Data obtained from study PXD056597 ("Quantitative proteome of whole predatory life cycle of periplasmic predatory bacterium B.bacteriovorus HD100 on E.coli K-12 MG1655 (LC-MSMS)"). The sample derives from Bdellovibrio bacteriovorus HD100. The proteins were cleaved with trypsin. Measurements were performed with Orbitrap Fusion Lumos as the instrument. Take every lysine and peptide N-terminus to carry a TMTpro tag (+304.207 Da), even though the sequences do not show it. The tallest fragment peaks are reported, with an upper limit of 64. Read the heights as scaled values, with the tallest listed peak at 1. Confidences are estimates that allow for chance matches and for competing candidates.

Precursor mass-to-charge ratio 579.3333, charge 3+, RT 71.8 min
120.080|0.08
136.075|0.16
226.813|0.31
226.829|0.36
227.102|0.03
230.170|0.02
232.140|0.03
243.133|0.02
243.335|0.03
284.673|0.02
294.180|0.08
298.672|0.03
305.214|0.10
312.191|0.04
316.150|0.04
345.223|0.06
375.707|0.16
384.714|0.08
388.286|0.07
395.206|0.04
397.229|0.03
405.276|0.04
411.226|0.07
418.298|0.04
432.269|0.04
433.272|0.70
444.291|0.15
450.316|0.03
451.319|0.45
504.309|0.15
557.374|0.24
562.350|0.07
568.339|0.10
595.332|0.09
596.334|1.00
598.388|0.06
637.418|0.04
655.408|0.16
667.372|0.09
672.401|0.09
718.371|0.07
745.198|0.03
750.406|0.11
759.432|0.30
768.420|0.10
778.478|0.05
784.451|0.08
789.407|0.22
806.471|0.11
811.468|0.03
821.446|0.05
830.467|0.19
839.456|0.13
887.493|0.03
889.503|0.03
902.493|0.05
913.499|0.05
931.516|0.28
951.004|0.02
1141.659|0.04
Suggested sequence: QAYTALEGFK (firm, 99%)
Theoretical neutral mass: 1734.9802 Da; Mass error: -1.2 ppm; Intensity explained: 33%; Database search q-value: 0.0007; Precursor neutral mass: 1734.978 Da; Residues the ladder does not order: none
Annotation: {"433.272": "b1", "451.319": "y1", "136.075": "imm(Y)", "655.408": "y3", "504.309": "b2", "839.456": "b5", "750.406": "b4-H2O", "768.420": "b4", "305.214": "tag ion", "667.372": "b3", "120.080": "imm(F)", "784.451": "y4", "598.388": "y2", "821.446": "b5-H2O", "405.276": "a1"}
Likely also present: SYYALAESVK (3+), giving y3 637.418, b3 718.371, b4 789.407, b5 902.493